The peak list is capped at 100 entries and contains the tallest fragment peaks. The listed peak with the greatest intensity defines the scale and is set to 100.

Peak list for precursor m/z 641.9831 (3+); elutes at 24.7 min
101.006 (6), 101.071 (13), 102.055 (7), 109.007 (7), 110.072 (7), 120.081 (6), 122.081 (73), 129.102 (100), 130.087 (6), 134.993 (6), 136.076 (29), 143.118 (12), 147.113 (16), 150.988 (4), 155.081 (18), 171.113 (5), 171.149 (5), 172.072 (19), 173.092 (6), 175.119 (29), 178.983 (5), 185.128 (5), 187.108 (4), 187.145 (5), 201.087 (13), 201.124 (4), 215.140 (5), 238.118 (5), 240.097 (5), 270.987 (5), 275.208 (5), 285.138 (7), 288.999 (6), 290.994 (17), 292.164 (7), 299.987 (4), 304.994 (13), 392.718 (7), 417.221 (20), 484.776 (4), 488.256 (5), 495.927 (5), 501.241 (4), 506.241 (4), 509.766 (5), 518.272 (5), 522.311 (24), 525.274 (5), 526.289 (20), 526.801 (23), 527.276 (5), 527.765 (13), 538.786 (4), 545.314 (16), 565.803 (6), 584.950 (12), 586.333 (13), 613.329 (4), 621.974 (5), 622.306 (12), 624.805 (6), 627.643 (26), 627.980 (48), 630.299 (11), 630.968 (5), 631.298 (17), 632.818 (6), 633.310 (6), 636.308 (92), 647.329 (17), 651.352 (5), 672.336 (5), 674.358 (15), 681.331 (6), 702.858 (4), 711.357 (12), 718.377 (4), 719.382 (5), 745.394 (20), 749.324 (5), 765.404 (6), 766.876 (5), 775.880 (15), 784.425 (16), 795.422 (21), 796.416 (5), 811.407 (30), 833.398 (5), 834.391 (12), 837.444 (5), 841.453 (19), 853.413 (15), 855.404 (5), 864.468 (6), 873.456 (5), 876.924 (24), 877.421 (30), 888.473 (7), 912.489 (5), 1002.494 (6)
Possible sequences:
- [Carbamyl]-KMAEQYKEQAEKGNAR, 99%
Modifications: carbamylation on the N-terminus
Monoisotopic mass: 1922.9269 Da
Precursor mass error: +0.3 ppm
Intensity explained: 32%
Backbone bonds with an ion: 13 of 15
Protein match: Myosin-11 (MYH11, P35749)
Organism: Homo sapiens
Observed mass: 1922.927 Da
Residues the ladder does not order: G13-A15
Peak labels:
175.119,y1+
417.221,y4+
545.314,y5+
674.358,y6+
745.394,y7+
873.456,y8+
1002.494,y9+
565.803,y10++
647.329,y11++
711.357,y12++
775.880,y13++
811.407,y14++
876.924,y15++
584.950,y15+++
766.876,y13-H2O++
285.138,b2-H2O+
636.308,precursor-NH3+++
101.071,immonium Q
102.055,immonium E
136.076,immonium Y
877.421,y15++ iso1

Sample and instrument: Organism of origin: Homo sapiens. Tissue homogenised in OFFGel buffer (urea, thiourea, DTT); 2 mg protein OFFGel fractionated (pH 3-10, 12 fractions); acetone precipitation, reduction, alkylation, trypsin digestion, stage-tip cleanup; 120 min acetonitrile gradient on Q Exactive, DDA. Sample details: run type: fraction series; material: ureter tissue; clinical group: healthy; extract: whole tissue protein extract, OFFGel isoelectric focusing prefractionation, tryptic digest; method: Q Exactive, 120 min reversed-phase gradient, DDA; fraction: OFFGel fraction 3. Protease for the digest: trypsin. The fragments were produced by HCD.